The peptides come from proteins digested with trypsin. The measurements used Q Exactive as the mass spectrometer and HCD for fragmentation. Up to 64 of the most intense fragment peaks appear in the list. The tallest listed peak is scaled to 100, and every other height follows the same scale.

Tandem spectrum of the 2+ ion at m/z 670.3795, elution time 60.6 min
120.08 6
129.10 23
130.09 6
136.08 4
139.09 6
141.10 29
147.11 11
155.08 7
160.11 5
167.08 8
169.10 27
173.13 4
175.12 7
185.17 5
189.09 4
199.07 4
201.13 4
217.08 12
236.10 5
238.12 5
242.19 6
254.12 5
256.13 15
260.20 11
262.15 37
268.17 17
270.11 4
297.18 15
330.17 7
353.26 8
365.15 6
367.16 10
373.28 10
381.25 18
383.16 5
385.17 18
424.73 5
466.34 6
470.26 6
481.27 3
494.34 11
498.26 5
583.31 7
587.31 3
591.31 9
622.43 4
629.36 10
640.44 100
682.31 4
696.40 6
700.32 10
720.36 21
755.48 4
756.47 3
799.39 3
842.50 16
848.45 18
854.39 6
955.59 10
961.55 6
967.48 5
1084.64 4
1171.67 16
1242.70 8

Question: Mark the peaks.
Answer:
  129.10 y1-H2O
  130.09 y1-NH3
  141.10 a2
  147.11 y1
  155.08 internal PG
  169.10 b2
  173.13 internal LS-CO
  189.09 internal SE-CO
  199.07 internal SE-H2O
  201.13 internal LS
  217.08 internal SE
  238.12 b3-H2O
  242.19 y2-H2O
  256.13 b3
  260.20 y2
  268.17 internal PGL
  270.11 internal DPG
  330.17 internal SEL
  367.16 b4-H2O
  373.28 y3
  381.25 internal PGLL
  385.17 b4
  470.26 a5
  494.34 internal PGLLL
  498.26 b5
  640.44 y6
  682.31 b7-H2O
  700.32 b7
  842.50 y8
  854.39 b9
  955.59 y9
  967.48 b10
  1084.64 y10
  1171.67 y11
  1242.70 y12

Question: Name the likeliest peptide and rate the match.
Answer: PASELSDPGLLLK, very high

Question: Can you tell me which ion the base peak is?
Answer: The signal at m/z 640.44 is annotated y6: the last 6 residues (PGLLLK), charge 1+.

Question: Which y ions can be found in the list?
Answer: y1, y2, y3, y6, y8, y9, y10, y11 and y12.

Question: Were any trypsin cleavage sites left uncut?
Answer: No missed cleavages.

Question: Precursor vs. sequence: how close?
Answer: Calculated m/z: 670.3770; error: +3.7 ppm.